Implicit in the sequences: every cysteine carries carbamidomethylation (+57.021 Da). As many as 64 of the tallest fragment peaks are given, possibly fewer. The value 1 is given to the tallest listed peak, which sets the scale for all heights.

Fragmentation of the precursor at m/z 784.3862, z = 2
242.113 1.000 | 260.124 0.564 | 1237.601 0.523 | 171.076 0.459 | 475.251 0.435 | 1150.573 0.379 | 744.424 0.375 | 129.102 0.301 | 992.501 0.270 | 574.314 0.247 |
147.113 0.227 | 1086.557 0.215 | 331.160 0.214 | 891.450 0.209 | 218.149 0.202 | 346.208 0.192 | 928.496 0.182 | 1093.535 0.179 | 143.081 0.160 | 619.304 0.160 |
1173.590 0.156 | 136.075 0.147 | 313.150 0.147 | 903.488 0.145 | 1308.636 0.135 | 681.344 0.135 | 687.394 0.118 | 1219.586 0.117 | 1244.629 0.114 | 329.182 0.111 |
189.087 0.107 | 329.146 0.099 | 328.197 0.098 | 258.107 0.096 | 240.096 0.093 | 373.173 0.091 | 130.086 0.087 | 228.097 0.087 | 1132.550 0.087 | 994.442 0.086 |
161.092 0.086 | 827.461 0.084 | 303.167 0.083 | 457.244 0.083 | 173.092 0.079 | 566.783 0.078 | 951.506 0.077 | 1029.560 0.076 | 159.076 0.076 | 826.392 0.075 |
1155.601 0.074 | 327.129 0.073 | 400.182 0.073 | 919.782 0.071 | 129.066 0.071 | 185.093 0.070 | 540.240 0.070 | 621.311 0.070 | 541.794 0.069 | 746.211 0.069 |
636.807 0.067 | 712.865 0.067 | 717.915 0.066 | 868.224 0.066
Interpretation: STAASGTTM[Oxidation]GLVEQAK - 99%
Elemental formula: C63H110N18O26S
Monoisotopic mass: 1566.7559 Da
Matched intensity: 79%
Bond coverage: 13 of 15
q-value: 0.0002
Stretches of unproven order: S1-T2, G6-T7
Matched peaks:
y1: 147.113
y2: 218.149
y3: 346.208
y4: 475.251
y5: 574.314
y6: 687.394
y7: 744.424
y8: 891.450
y9: 992.501
y11: 1150.573
y12: 1237.601
y12(2+): 619.304
y13: 1308.636
b2: 189.087
b3: 260.124
b4: 331.160
b11: 994.442
b12: 1093.535
y1-18: 129.102
y1-17: 130.086
y3-18: 328.197
y3-17: 329.182
y4-18: 457.244
y8-64: 827.461
y10-64: 1029.560
y11-18: 1132.550
y11-18(2+): 566.783
y12-18: 1219.586
y14-18(2+): 681.344
b2-18: 171.076
b3-18: 242.113
b4-18: 313.150
b5-18: 400.182
a2: 161.092
a4: 303.167
int. AA: 143.081
int. AS: 159.076
int. TA: 173.092
int. EQ-18: 240.096
int. EQ: 258.107
int. EQA: 329.146

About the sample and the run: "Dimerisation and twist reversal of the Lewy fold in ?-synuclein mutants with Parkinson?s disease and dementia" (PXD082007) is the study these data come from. The sample was prepared from Homo sapiens. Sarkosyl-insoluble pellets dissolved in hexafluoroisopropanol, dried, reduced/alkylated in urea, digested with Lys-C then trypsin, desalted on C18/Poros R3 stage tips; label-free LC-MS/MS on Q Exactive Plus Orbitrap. Conditions of this sample: material: brain; extract: sarkosyl-insoluble fraction; method: label-free LC-MS/MS, Q Exactive Plus. enzyme=trypsin. Tandem mass spectra were obtained by HCD.